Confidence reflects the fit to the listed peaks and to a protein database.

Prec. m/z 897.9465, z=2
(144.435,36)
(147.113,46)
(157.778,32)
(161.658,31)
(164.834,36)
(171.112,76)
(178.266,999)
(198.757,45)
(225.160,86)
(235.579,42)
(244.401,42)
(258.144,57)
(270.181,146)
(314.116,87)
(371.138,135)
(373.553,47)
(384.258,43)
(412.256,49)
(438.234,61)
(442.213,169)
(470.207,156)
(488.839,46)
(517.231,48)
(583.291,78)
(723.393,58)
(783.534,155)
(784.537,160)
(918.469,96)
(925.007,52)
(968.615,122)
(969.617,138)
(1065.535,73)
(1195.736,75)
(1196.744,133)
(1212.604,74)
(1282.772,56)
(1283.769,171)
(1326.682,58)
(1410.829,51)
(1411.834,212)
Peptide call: C(+39.99)IGGVIFFHETLYQK - 70%
Precursor neutral mass: 1793.878 Da
Fragment ions:
- y1, 147.11
- y3, 438.23
- y7, 918.47
- y8, 1065.54
- y9, 1212.60
- b3, 314.12
- b4, 371.14
- b5, 470.21
- b6, 583.29
- y2-17, 258.14
- a5, 442.21
- internal GVI, 270.18

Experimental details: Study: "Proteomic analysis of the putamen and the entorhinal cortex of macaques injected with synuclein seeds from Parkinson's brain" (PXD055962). Conditions of this sample: organism: Papio (baboon). Peptides were produced with trypsin as the protease. The fragmentation method was HCD, and the measurements were made on Orbitrap Fusion Lumos.